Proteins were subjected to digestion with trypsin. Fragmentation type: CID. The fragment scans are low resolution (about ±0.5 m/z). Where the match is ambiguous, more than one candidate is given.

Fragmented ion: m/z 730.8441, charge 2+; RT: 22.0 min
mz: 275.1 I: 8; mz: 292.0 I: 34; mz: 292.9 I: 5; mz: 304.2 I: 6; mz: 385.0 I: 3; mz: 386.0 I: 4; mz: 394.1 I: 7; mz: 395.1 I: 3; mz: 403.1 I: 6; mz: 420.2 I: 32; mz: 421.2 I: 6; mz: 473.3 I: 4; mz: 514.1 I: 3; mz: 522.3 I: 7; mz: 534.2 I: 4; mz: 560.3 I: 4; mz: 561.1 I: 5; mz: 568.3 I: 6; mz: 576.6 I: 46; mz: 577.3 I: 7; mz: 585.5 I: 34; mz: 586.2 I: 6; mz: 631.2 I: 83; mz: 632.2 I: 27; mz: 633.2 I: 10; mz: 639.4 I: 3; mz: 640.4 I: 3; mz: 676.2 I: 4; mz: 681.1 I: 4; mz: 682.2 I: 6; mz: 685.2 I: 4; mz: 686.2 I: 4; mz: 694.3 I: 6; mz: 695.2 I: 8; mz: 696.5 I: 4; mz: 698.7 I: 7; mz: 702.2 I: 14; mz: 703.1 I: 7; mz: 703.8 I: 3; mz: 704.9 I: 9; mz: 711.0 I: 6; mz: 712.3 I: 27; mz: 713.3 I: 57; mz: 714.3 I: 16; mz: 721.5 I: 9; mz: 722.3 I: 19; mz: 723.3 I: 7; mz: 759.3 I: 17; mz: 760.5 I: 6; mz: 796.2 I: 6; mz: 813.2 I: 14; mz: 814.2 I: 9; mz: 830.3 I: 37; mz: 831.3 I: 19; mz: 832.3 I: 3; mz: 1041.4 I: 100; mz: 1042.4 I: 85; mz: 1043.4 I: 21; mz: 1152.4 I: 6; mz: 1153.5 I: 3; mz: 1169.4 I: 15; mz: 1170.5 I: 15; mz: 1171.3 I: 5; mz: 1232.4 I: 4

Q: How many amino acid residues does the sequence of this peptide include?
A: It contains 12 residues.

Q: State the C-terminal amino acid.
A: R = arginine.

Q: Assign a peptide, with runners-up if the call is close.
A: YQQPNAQPTEER (high)

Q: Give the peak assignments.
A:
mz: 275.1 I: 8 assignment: b2-NH3; mz: 292.0 I: 34 assignment: b2; mz: 292.9 I: 5 assignment: ?; mz: 304.2 I: 6 assignment: y2; mz: 385.0 I: 3 assignment: ?; mz: 386.0 I: 4 assignment: ?; mz: 394.1 I: 7 assignment: ?; mz: 395.1 I: 3 assignment: ?; mz: 403.1 I: 6 assignment: b3-NH3; mz: 420.2 I: 32 assignment: b3; mz: 421.2 I: 6 assignment: b3 13C; mz: 473.3 I: 4 assignment: ?; mz: 514.1 I: 3 assignment: ?; mz: 522.3 I: 7 assignment: ?; mz: 534.2 I: 4 assignment: y4; mz: 560.3 I: 4 assignment: ?; mz: 561.1 I: 5 assignment: ?; mz: 568.3 I: 6 assignment: ?; mz: 576.6 I: 46 assignment: ?; mz: 577.3 I: 7 assignment: ?; mz: 585.5 I: 34 assignment: y10^2; mz: 586.2 I: 6 assignment: ?; mz: 631.2 I: 83 assignment: y5 or b5; mz: 632.2 I: 27 assignment: ?; mz: 633.2 I: 10 assignment: ?; mz: 639.4 I: 3 assignment: ?; mz: 640.4 I: 3 assignment: ?; mz: 676.2 I: 4 assignment: ?; mz: 681.1 I: 4 assignment: ?; mz: 682.2 I: 6 assignment: ?; mz: 685.2 I: 4 assignment: b6-NH3; mz: 686.2 I: 4 assignment: ?; mz: 694.3 I: 6 assignment: ?; mz: 695.2 I: 8 assignment: ?; mz: 696.5 I: 4 assignment: ?; mz: 698.7 I: 7 assignment: ?; mz: 702.2 I: 14 assignment: b6; mz: 703.1 I: 7 assignment: b6 13C; mz: 703.8 I: 3 assignment: ?; mz: 704.9 I: 9 assignment: ?; mz: 711.0 I: 6 assignment: ?; mz: 712.3 I: 27 assignment: ?; mz: 713.3 I: 57 assignment: ?; mz: 714.3 I: 16 assignment: ?; mz: 721.5 I: 9 assignment: ?; mz: 722.3 I: 19 assignment: ?; mz: 723.3 I: 7 assignment: ?; mz: 759.3 I: 17 assignment: y6; mz: 760.5 I: 6 assignment: y6 13C; mz: 796.2 I: 6 assignment: ?; mz: 813.2 I: 14 assignment: b7-NH3 or y7-NH3; mz: 814.2 I: 9 assignment: ?; mz: 830.3 I: 37 assignment: y7; mz: 831.3 I: 19 assignment: y7 13C; mz: 832.3 I: 3 assignment: ?; mz: 1041.4 I: 100 assignment: y9; mz: 1042.4 I: 85 assignment: ?; mz: 1043.4 I: 21 assignment: ?; mz: 1152.4 I: 6 assignment: y10-NH3; mz: 1153.5 I: 3 assignment: y10-NH3 13C; mz: 1169.4 I: 15 assignment: y10; mz: 1170.5 I: 15 assignment: ?; mz: 1171.3 I: 5 assignment: ?; mz: 1232.4 I: 4 assignment: ?

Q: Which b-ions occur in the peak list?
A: b2, b3 and b6.

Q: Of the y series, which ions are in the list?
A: y2, y4, y6, y7, y9 and y10.

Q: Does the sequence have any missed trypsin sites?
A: Missed cleavages: none.